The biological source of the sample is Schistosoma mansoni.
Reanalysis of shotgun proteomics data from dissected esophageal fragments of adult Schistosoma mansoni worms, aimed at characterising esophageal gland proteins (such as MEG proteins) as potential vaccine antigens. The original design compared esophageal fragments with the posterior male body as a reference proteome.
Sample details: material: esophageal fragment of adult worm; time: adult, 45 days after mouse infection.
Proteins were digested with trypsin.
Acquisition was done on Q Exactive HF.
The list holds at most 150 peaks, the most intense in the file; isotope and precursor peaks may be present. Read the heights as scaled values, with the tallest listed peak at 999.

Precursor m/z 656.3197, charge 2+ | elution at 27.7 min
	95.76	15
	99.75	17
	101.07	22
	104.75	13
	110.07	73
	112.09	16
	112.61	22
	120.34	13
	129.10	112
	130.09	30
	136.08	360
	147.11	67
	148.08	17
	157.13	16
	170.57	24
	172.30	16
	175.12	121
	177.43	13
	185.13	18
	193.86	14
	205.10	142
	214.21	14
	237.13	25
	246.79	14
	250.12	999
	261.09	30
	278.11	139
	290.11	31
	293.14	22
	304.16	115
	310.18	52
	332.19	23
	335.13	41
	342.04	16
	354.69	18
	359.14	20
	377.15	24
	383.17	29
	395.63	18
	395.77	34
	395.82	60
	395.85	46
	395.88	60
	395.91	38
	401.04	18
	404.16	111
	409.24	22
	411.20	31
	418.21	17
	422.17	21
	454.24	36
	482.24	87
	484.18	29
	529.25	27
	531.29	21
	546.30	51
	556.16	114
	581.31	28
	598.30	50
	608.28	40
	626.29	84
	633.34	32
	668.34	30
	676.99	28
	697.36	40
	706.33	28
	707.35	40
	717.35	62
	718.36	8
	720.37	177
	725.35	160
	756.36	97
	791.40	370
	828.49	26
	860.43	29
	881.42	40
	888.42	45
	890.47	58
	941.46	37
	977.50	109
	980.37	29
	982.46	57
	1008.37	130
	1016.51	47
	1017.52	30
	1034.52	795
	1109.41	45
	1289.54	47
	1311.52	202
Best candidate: [+57.0215]-GYGSVASSHVYK
Estimated confidence: uncertain
Observed mass: 1310.625 Da
Matched peaks: y(1) (147.11); y(2) (310.18); y(3) (409.24); y(4) (546.30); y(5) (633.34); y(6) (720.37); y(7) (791.40); y(8) (890.47); y(9) (977.50); y(10) (1034.52); b(2) (278.11); b(3) (335.13); b(4) (422.17); y(1)-H2O (129.10); y(1)-NH3 (130.09); y(10)-H2O (1016.51); b(4)-H2O (404.16); a(2) (250.12); int. HV (237.13); int. ASSH (383.17); int. SSHV (411.20); imm. H (110.07); imm. Y (136.08)